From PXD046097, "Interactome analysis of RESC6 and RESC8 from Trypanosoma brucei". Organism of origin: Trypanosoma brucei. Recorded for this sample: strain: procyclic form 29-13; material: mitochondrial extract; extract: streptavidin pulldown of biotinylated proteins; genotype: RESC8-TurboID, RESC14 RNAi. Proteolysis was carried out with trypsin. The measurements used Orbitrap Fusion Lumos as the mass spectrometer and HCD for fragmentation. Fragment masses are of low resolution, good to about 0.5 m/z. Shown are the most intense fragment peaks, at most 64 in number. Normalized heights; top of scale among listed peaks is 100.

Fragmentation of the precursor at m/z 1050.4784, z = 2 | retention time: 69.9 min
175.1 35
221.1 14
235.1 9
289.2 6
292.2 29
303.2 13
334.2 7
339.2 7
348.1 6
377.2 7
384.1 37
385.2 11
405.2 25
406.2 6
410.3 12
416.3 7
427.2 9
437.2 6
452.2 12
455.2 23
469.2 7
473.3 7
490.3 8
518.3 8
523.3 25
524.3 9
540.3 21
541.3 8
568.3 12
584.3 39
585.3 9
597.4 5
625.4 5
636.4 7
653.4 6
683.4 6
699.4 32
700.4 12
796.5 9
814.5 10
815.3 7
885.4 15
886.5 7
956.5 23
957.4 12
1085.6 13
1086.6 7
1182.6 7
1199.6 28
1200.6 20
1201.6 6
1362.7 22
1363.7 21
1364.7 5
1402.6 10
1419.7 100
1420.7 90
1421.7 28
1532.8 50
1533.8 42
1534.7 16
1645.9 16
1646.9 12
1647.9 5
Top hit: YGYALLGYNEAADDFFDR
Estimated probability: 0.99
Other candidates: -
Elemental formula: C97H130N22O31; Calculated monoisotopic mass: 2098.9272 Da; Bond coverage: 14 of 17; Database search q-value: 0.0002; Protein match: Flagellar attachment zone protein 1 conserved domain-containing protein (Tb09.160.1160, Q38FS0); Taxon: Trypanosoma brucei; Measured neutral mass: 2098.942 Da; Residues whose order the peaks leave open: Y1-G2, F15-D17
Ions assigned: y(1) 175.1, b(2) 221.1, b(3) 384.1, b(3) 13C 385.2, a(4) 427.2, b(4) 455.2, a(5) 540.3, b(5) 568.3, y(4) 584.3, y(4) 13C 585.3, a(6) 653.4, y(5) 699.4, y(5) 13C 700.4, y(6) 814.5, y(6) 13C 815.3, y(7) 885.4, y(7) 13C 886.5, y(8) 956.5, y(8) 13C 957.4, y(9) 1085.6, y(9) 13C 1086.6, y(10)-NH3 1182.6, y(10) 1199.6, y(10) 13C 1200.6, y(11) 1362.7, y(11) 13C 1363.7, y(12)-NH3 1402.6, y(12) 1419.7, y(12) 13C 1420.7, y(13) 1532.8, y(13) 13C 1533.8, y(14) 1645.9, y(14) 13C 1646.9